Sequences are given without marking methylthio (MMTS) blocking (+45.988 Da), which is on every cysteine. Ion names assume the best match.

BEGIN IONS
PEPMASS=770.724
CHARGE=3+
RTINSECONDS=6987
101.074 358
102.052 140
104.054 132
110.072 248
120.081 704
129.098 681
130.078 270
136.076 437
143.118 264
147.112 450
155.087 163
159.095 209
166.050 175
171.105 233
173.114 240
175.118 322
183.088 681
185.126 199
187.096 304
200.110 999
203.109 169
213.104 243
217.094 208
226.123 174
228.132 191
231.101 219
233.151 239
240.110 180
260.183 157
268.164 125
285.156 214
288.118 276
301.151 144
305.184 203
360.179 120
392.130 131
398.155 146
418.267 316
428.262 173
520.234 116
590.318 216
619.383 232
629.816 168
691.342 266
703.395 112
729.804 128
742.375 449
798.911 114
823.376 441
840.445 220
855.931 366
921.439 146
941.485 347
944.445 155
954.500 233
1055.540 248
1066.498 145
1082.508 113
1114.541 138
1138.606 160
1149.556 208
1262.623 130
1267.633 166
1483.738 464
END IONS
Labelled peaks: {"147.112": "y1+ +K", "305.184": "y3+ +GT", "418.267": "y4+ +I", "590.318": "y6+ +GD", "703.395": "y7+ +L", "840.445": "y8+ +H", "954.500": "y9+ +N", "1138.606": "y11+ +AL", "1483.738": "y14+ +SEE", "742.375": "y14++", "798.911": "y15++ +I", "855.931": "y16++ +N", "301.151": "b3+ +AQT", "285.156": "internal-GIN", "288.118": "internal-TEG", "110.072": "H immonium"}
Peptide call: AQTEGINISEEALNHLGDIGTK (0.99)
Mods: none; Molecular formula: C97H160N28O37; Explained intensity: 26%; Backbone bonds with an ion: 12 of 21; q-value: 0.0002; Source protein: RuvB-like helicase (RUVBL1, A0A8V1AE58); Species: Gallus gallus; Measured neutral mass: 2309.150 Da; Order not shown by the fragments: A1-T3, E4-I6, S9-E11, A12-L13, G17-D18, G20-T21

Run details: Sample origin: Gallus gallus. Sample details: strain: specific-pathogen-free White Leghorn; material: spleen; time: 4 days post-infection. Proteolytic enzyme: trypsin. Instrument = Q Exactive.